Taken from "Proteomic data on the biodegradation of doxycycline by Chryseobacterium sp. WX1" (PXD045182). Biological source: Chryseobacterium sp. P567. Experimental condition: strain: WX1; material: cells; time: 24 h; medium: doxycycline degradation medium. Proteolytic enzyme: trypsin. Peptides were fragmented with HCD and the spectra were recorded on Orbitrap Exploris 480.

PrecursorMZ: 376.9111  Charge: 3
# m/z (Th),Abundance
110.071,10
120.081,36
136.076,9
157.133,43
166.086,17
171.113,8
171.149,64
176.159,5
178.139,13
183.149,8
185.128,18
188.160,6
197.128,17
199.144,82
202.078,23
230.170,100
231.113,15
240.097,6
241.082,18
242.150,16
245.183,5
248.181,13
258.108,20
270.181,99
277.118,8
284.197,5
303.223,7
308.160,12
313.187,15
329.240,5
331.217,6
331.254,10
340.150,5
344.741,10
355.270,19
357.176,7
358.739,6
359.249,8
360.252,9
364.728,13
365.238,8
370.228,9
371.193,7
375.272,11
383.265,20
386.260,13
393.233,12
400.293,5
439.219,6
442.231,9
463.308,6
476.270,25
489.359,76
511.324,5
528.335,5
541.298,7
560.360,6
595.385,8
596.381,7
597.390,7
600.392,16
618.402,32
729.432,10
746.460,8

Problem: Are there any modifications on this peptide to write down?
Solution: Yes - a TMT 6/10/11-plex tag on K8.

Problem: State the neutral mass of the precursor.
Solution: A neutral mass of 1127.711 Da follows from (m/z − 1.00728) × 3.

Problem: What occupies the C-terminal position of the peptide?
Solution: Lysine, written K.

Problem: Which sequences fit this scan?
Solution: VVAIQEIK(tmt) [98%]

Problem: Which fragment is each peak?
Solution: {"230.170": "cleaved tag", "270.181": "b3", "199.144": "b2", "489.359": "y2", "171.149": "a2", "618.402": "y3", "383.265": "b4", "355.270": "a4", "600.392": "y3-H2O", "313.187": "int AIQ", "364.728": "y4-H2O^2+", "729.432": "y4-NH3", "442.231": "int AIQE", "746.460": "y4", "359.249": "y1-NH3", "371.193": "int IQE", "284.197": "int VAI", "245.183": "y2^2+", "511.324": "b5"}

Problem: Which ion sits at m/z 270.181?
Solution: The signal at m/z 270.181 is annotated b3: the first 3 residues (VVA), charge 1+.

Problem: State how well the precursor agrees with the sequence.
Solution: The computed m/z is 376.9112; the error is therefore -0.2 ppm.